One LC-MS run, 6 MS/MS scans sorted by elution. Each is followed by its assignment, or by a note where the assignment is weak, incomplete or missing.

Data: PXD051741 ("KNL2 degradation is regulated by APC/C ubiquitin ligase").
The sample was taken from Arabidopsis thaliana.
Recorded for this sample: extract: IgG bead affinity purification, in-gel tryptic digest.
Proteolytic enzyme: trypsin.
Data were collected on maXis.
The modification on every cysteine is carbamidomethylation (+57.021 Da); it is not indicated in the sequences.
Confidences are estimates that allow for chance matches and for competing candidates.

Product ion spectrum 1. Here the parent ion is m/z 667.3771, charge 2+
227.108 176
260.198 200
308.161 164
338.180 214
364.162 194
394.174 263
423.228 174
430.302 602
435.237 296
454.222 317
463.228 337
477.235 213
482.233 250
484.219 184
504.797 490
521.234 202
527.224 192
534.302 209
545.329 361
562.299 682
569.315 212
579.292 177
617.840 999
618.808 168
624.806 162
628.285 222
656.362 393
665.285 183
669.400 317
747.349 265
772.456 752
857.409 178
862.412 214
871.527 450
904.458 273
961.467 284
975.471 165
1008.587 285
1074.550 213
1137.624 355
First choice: VPEHVVQN[Deamidated]GIIK (99%)
Annotation:
mz,ion
260.198,y(2)+
308.161,b(3)-H2O+
364.162,int(PEH)
430.302,y(4)+
435.237,a(4)+
463.228,b(4)+
504.797,y(9)++
534.302,a(5)+
545.329,y(5)+
562.299,b(5)+
569.315,y(10)++
617.840,y(11)++
656.362,y(6)-NH3+
772.456,y(7)+
871.527,y(8)+
904.458,b(8)+
961.467,b(9)+
1008.587,y(9)+
1074.550,b(10)+
1137.624,y(10)+

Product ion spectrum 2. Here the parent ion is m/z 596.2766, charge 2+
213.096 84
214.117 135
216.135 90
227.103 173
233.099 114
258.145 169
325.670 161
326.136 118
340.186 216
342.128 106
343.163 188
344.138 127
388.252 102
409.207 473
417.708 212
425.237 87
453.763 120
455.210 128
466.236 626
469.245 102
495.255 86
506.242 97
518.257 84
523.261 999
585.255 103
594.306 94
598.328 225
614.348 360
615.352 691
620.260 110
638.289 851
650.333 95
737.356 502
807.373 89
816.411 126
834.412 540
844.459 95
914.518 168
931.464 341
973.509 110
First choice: MEPPVN[Deamidated]SFNR (98%)
Annotation:
mz,ion
227.103,int(EP)
233.099,a(2)+
409.207,int(PPVN[Deamidated])
417.708,y(7)++
466.236,y(8)++
506.242,y(4)-NH3+
523.261,y(4)+
638.289,y(5)+
737.356,y(6)+
834.412,y(7)+
931.464,y(8)+

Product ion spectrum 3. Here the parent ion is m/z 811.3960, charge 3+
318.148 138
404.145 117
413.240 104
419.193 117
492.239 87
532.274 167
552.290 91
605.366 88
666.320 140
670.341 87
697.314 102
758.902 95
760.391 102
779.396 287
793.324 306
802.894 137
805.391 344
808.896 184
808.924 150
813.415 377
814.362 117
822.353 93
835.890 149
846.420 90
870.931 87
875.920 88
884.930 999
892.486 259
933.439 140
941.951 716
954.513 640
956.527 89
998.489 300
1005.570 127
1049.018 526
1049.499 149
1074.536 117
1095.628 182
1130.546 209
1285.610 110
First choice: ATYTLNPDGTIHVLNETWSN[Deamidated]GK (80%); ATYTLNPDGTIHVLN[Deamidated]ETWSNGK (5%)
Annotation for the first candidate:
mz,ion
318.148,b(3)-H2O+
419.193,b(4)-H2O+
532.274,b(5)-H2O+
805.391,p-H2O+++
822.353,y(7)+
875.920,y(16)-H2O++
884.930,y(16)++
933.439,b(9)+
941.951,y(17)++
998.489,y(18)++
1049.018,y(19)++
1049.499,y(9)+
1130.546,y(20)++
1285.610,y(11)+

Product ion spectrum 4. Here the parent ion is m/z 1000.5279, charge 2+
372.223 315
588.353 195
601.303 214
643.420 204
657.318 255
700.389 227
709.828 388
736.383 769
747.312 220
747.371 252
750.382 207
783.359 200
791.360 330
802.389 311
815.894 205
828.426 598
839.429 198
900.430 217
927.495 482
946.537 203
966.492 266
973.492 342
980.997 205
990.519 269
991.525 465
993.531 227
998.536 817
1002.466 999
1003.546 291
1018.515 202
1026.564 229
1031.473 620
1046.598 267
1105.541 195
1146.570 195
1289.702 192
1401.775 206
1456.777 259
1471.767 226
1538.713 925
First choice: MLLDAGGGIVVTNDGN[Deamidated]AILR (25%); MLLDAGGGIVVTN[Deamidated]DGNAILR (25%)
Annotation for the first candidate:
mz,ion
601.303,b(6)+
700.389,y(14)++
828.426,b(9)+
927.495,b(10)+
991.525,p-H2O++
1026.564,b(11)+
1456.777,y(15)+

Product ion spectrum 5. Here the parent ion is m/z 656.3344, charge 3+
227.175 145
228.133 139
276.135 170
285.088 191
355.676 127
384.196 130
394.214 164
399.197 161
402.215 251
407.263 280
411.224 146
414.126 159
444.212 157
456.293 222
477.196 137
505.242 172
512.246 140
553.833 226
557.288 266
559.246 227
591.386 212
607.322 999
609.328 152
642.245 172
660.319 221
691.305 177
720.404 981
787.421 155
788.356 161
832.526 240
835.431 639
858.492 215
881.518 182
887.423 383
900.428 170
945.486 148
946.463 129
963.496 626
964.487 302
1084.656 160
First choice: IGDGSFQVTVQDISTMLR (60%)
Annotation:
mz,ion
228.133,int(QV)
276.135,int(FQ)
402.215,y(3)-NH3+
444.212,int(TVQD)
559.246,b(6)-H2O+
607.322,y(5)+
720.404,y(6)+
835.431,y(7)+
887.423,b(9)-H2O+
945.486,y(8)-H2O+
946.463,y(8)-NH3+
963.496,y(8)+

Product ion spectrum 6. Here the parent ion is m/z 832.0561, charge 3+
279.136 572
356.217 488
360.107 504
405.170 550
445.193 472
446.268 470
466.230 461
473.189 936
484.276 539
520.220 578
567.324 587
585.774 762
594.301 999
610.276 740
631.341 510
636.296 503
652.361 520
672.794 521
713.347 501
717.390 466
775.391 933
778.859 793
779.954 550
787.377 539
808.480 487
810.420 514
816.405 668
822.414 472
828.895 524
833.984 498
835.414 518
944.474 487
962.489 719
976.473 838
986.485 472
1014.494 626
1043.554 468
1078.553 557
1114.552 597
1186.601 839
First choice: EDDLLSFTN[Deamidated]GNTPLSNGSLIDDR (70%); EDDLLSFTNGN[Deamidated]TPLSNGSLIDDR (15%)
Annotation for the first candidate:
mz,ion
360.107,b(3)+
405.170,y(3)+
445.193,a(4)+
473.189,b(4)+
631.341,y(5)+
775.391,y(7)+
778.859,y(15)-NH3++
787.377,y(15)++
828.895,y(16)-H2O++
976.473,y(9)+
1186.601,y(11)+